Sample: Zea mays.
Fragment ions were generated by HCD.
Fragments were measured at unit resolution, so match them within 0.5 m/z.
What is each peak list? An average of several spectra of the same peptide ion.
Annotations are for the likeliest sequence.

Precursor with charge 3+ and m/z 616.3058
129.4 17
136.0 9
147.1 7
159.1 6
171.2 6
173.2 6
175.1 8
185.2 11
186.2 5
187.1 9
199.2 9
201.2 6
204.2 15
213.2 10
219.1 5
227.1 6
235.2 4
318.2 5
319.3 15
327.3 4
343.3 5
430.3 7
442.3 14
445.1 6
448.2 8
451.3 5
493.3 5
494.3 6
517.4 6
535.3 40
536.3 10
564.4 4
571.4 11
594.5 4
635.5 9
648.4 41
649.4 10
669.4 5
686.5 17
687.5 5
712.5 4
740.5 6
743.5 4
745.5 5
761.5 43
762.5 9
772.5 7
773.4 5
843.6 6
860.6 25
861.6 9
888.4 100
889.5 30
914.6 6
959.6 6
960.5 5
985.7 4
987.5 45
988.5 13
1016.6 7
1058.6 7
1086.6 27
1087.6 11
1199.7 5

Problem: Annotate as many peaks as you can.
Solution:
147.1	y1
204.2	y2
319.3	y3
448.2	y4
535.3	y5
648.4	y6
761.5	y7
860.6	y8
959.6	y9
343.3	b3
442.3	b4
571.4	b5
686.5	b6
773.4	b7
888.4	b8
987.5	b9
494.3	b9++
1086.6	b10
1199.7	b11
187.1	y2-NH3
430.3	y4-H2O
517.4	y5-H2O
743.5	y7-H2O
843.6	y8-NH3
669.4	b6-NH3
536.3	y5 isotope
649.4	y6 isotope
687.5	b6 isotope
762.5	y7 isotope
861.6	y8 isotope
889.5	b8 isotope
988.5	b9 isotope
1087.6	b10 isotope

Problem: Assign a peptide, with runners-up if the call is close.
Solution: RDAVEDSDVVIISEDGK (very high)

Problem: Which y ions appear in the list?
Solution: y1, y2, y3, y4, y5, y6, y7, y8 and y9.

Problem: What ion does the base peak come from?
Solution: At m/z 888.4 the ion is b8, which denotes the first 8 residues (RDAVEDSD), charge 1+.